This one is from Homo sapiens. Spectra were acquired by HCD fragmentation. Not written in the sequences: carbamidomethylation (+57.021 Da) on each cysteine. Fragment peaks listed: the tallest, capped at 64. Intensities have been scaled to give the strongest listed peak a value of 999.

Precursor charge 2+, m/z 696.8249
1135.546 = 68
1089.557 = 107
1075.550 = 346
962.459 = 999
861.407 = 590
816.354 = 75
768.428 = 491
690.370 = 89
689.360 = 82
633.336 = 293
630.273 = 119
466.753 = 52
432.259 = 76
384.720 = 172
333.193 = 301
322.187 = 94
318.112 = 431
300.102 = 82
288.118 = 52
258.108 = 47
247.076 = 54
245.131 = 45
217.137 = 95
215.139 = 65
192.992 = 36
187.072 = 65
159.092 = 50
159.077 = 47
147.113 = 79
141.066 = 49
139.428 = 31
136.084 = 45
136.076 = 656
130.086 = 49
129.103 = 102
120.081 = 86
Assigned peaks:
y1-H2O 129.10
y1-NH3 130.09
y1 147.11
a2 159.08
W immonium 159.09
b2 187.07
int. LT 215.14
int. ML-CO 217.14
int. ML 245.13
int. DM 247.08
int. EQ 258.11
b3-H2O 300.10
b3 318.11
y2 333.19
y3 432.26
y5 689.36
y7 861.41
y8 962.46
y9 1075.55
Rank 1: ADMLTGDEQVWK
Est. probability: 99%
Modified residues: none; Matched intensity: 59%; Cleavages seen: 8 of 11; Organism: Homo sapiens; Measured neutral mass: 1391.635 Da